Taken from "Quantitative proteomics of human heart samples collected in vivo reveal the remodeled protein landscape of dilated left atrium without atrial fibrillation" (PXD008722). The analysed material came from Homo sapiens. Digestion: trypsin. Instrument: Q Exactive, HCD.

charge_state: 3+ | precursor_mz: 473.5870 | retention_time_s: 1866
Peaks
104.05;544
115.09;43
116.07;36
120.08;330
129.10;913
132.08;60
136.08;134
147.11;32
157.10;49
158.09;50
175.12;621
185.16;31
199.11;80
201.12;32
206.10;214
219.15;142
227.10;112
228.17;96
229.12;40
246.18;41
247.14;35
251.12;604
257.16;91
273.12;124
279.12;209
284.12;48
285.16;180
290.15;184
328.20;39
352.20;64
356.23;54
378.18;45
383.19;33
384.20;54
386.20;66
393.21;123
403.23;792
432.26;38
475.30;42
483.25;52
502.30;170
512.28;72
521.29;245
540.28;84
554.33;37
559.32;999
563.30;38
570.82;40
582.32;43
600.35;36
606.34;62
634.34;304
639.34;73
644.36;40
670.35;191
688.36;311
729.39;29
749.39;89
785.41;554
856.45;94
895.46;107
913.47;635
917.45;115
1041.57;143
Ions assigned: 175.12 is y1, 290.15 is y2, 403.23 is y3, 502.30 is y4, 559.32 is y5, 688.36 is y6, 785.41 is y7, 393.21 is y7^2, 856.45 is y8, 913.47 is y9, 1041.57 is y10, 521.29 is y10^2, 570.82 is y11^2, 644.36 is y12^2, 279.12 is b2, 378.18 is b3, 563.30 is b5, 634.34 is b6, 917.45 is b9, 158.09 is y1-NH3, 273.12 is y2-NH3, 386.20 is y3-NH3, 670.35 is y6-H2O, 384.20 is y7-H2O^2, 895.46 is y9-H2O, 512.28 is y10-H2O^2, 251.12 is a2, 606.34 is a6, 129.10 is internal GV-CO, 157.10 is internal GV, 199.11 is internal PE-CO, 201.12 is internal ID-CO, 219.15 is internal FV-CO, 227.10 is internal PE, 228.17 is internal VK, 229.12 is internal ID, 247.14 is internal FV, 257.16 is internal KGA, 284.12 is internal PEG, 356.23 is internal VKGA, 383.19 is internal PEGV, 432.26 is internal FVKG, 104.05 is imm. M, 120.08 is imm. F
Proposed peptide: MFVKGAPEGVIDR, 99%
Mods: none
Chemical formula: C63H103N17O18S
Share of listed intensity explained: 88%
Cleavages seen: 12 of 12
Observed mass: 1417.739 Da
Residues whose order the peaks leave open: none